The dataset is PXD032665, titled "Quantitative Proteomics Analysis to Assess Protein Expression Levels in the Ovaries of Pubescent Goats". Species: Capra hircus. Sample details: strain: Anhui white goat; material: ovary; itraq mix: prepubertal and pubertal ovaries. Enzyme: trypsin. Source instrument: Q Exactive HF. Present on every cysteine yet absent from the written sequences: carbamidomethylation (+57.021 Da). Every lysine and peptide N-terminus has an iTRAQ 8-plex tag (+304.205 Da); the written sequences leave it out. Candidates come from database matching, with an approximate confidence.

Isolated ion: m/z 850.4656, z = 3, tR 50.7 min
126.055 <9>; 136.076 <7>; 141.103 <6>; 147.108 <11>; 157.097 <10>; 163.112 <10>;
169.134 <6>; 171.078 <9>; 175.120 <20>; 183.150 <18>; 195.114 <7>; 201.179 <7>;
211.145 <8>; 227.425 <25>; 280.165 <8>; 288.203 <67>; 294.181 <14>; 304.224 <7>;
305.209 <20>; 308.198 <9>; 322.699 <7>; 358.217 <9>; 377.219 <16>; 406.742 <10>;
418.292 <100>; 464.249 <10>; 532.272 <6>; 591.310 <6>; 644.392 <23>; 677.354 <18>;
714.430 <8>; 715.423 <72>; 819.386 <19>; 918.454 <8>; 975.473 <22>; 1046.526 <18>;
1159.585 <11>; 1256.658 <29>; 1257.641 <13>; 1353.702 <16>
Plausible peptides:
  LPEAPPVTSPPLAGVGTEEDLR, 0.99
Chemical formula: C106[13C]7H185N28[15N]O37
Monoisotopic mass: 2548.3691 Da
Bonds covered: 12 of 21
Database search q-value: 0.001
Observed mass: 2548.375 Da
Order not fixed by the main ion series: P2-E3, P5-S9, L12-A13, G16-E18, E19-D20
Peak identities: 175.120: y1 | 288.203: y2 | 532.272: y4 | 819.386: y7 | 918.454: y8 | 975.473: y9 | 1159.585: y11 | 1256.658: y12 | 1353.702: y13 | 677.354: y13++ | 418.292: b1 | 644.392: b3 | 715.423: b4 | 157.097: internal GV | 183.150: internal PL-CO | 195.114: internal PP | 211.145: internal PL | 294.181: internal PPV | 308.198: internal PPL | 591.310: internal PEAPPV